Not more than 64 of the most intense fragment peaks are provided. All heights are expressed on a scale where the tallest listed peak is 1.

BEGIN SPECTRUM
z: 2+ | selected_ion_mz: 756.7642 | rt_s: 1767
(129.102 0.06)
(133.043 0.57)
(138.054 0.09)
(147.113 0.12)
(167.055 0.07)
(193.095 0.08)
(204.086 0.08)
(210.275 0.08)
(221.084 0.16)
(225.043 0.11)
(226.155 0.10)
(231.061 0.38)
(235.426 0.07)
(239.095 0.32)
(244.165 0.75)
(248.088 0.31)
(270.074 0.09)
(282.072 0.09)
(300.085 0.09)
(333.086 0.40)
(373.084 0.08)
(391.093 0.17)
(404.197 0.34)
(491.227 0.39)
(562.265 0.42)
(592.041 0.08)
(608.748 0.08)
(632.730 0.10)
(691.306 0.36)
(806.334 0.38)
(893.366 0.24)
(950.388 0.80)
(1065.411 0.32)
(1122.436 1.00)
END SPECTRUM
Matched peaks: 147.113: y(1) +K; 244.165: y(2) +P; 404.197: y(3) +C[+57.0215]; 491.227: y(4) +S; 562.265: y(5) +A; 691.306: y(6) +E; 806.334: y(7) +D; 893.366: y(8) +S; 950.388: y(9) +G; 1065.411: y(10) +D; 1122.436: y(11) +G; 231.061: b(2) +DD; 391.093: b(3) +C[+57.0215]; 129.102: y(1)-H2O; 226.155: y(2)-H2O; 632.730: y(12)-H2O++; 373.084: b(3)-H2O; 333.086: internal DC[+57.0215]G; 133.043: imm C(cam)
Call: DDC[+57.0215]GDGSDEASC[+57.0215]PK (confidence 99%)
Bond coverage: 12 of 13
Precursor neutral mass: 1511.514 Da
Order not fixed by the main ion series: none

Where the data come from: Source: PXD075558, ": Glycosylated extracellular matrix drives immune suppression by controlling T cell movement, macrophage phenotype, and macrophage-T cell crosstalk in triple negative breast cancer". Organism of origin: Homo sapiens. The proteins were cleaved with trypsin. Instrument used: Q Exactive.